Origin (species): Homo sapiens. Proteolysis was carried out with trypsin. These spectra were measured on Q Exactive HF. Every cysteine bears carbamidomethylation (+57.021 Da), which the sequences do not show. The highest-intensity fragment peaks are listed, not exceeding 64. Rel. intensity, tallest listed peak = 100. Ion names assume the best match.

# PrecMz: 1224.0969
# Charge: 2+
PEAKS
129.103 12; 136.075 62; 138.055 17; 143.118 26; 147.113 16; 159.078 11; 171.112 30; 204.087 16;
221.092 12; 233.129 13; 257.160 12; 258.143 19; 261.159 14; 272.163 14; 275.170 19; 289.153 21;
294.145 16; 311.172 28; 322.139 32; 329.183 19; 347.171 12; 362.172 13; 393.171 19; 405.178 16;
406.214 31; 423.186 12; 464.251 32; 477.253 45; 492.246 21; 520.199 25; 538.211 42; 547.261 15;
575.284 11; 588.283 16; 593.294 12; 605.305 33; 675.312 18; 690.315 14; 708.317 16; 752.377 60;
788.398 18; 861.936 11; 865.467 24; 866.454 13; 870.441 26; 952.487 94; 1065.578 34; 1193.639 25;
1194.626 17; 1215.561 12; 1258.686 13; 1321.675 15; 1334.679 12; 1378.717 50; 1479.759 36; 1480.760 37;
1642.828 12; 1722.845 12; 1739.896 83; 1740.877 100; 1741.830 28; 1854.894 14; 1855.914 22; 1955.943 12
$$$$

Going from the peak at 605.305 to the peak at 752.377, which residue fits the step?
A difference of 147.072 is observed; it matches phenylalanine (F), residue mass 147.068.

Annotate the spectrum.
- 147.11: y1
- 275.17: y2
- 406.21: y3
- 477.25: y4
- 605.31: y5
- 752.38: y6
- 865.47: y7
- 952.49: y8
- 1065.58: y9
- 1193.64: y10
- 1321.68: y11
- 1378.72: y12
- 1479.76: y13
- 1642.83: y14
- 1739.90: y15
- 870.44: y15²⁺
- 1854.89: y16
- 1955.94: y17
- 171.11: b2
- 272.16: b3
- 329.18: b4
- 492.25: b5
- 593.29: b6
- 708.32: b7
- 129.10: y1-H2O
- 257.16: y2-H2O
- 258.14: y2-NH3
- 588.28: y5-NH3
- 1722.85: y15-NH3
- 861.94: y15-NH3²⁺
- 311.17: b4-H2O
- 575.28: b6-H2O
- 690.32: b7-H2O
- 143.12: a2
- 464.25: a5
- 159.08: int TG
- 221.09: int GY
- 261.16: int LF
- 322.14: int TGY
- 347.17: int FQA
- 362.17: int PYT
- 423.19: int TGYT
- 675.31: int PYTGQQ
- 136.08: Y immonium
- 1480.76: y13+i

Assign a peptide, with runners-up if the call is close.
1. AVTGYTDPYTGQQISLFQAMQK (99%)

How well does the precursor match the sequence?
Error -1.9 ppm vs. calculated m/z 1224.0992.

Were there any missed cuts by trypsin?
No site was missed.

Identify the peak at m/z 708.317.
The ion b7 accounts for m/z 708.317: the first 7 residues (AVTGYTD), charge 1+.

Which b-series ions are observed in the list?
b2, b3, b4, b5, b6 and b7.